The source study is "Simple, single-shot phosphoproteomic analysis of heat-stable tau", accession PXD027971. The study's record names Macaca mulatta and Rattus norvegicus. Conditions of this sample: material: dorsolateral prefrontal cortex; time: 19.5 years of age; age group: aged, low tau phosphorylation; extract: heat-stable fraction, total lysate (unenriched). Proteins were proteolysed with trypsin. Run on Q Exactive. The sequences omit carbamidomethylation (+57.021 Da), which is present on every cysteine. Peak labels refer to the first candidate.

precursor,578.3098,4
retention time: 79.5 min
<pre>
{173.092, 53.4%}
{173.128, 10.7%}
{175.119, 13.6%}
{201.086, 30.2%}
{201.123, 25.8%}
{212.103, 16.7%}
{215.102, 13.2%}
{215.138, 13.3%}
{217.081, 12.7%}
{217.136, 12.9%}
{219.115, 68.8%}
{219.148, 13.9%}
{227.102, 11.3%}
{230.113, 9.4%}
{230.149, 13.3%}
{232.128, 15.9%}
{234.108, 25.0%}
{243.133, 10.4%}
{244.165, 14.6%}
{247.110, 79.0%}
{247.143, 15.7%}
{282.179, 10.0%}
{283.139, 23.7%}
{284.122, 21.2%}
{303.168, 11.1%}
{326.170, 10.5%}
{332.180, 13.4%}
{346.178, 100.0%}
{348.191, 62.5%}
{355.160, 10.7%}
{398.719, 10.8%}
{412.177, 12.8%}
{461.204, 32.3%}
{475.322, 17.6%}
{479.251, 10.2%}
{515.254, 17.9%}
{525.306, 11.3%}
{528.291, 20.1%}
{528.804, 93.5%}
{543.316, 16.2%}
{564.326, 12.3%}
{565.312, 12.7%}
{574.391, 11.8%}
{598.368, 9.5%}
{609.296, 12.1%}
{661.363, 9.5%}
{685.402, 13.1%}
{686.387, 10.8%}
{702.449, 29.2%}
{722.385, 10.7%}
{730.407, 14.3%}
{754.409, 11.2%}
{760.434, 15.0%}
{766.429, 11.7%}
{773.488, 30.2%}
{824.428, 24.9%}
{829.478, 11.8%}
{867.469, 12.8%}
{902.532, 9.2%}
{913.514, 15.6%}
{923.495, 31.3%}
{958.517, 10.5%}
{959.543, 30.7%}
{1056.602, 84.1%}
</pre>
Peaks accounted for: 475.322 -> y4 | 574.391 -> y5 | 702.449 -> y7 | 773.488 -> y8 | 902.532 -> y9 | 959.543 -> y10 | 1056.602 -> y11 | 528.804 -> y11^2+ | 564.326 -> y12^2+ | 528.291 -> y22^4+ | 201.086 -> b2 | 543.316 -> b5 | 284.122 -> b3-H2O | 525.306 -> b5-H2O | 173.092 -> a2 | 212.103 -> int GAT-H2O | 230.113 -> int GAT | 283.139 -> int PGQ | 355.160 -> int APGE
Rank 1: AETKLPGQEGATAPGEAGAVSLKK
Match confidence: probable, 90%
Theoretical neutral mass: 2309.2227 Da | Backbone bonds with an ion: 10 of 23 | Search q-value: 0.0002 | Source protein: G protein regulated inducer of neurite outgrowth 1 (GPRIN1, F6Z5B6) | Species: Macaca mulatta